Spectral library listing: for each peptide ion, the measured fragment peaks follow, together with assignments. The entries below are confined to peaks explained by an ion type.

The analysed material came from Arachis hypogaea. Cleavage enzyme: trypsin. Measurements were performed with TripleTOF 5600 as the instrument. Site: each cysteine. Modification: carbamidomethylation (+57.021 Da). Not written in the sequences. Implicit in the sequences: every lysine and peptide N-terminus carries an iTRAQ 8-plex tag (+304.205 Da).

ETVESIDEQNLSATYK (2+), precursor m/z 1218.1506
305.211 : 46 (tag ion) / 434.263 : 53 (b1) / 451.310 : 100 (y1) / 535.306 : 73 (b2) / 614.385 : 40 (y2)
634.370 : 48 (b3) / 763.413 : 40 (b4) / 786.478 : 46 (y4) / 850.441 : 15 (b5) / 873.495 : 46 (y5)
945.517 : 22 (b6-H2O) / 963.516 : 20 (b6) / 1078.536 : 40 (b7) / 1100.632 : 55 (y7) / 1207.579 : 67 (b8)
1209.123 : 79 (parent-H2O^2+) / 1335.647 : 40 (b9) / 1357.702 : 40 (y9) / 1472.749 : 20 (y10)
Confidence: high, 99%

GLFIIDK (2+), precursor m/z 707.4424
305.210 : 5 (tag ion) / 362.232 : 14 (b1) / 447.320 : 7 (a2) / 451.316 : 17 (y1) / 475.317 : 15 (b2)
566.346 : 5 (y2) / 594.389 : 6 (a3) / 622.380 : 16 (b3) / 679.420 : 4 (y3) / 735.468 : 11 (b4)
792.519 : 3 (y4) / 848.566 : 4 (b5) / 939.579 : 4 (y5) / 963.577 : 10 (b6) / 1052.654 : 2 (y6)
1413.887 : 100 (parent)
Confidence: fairly high, 95%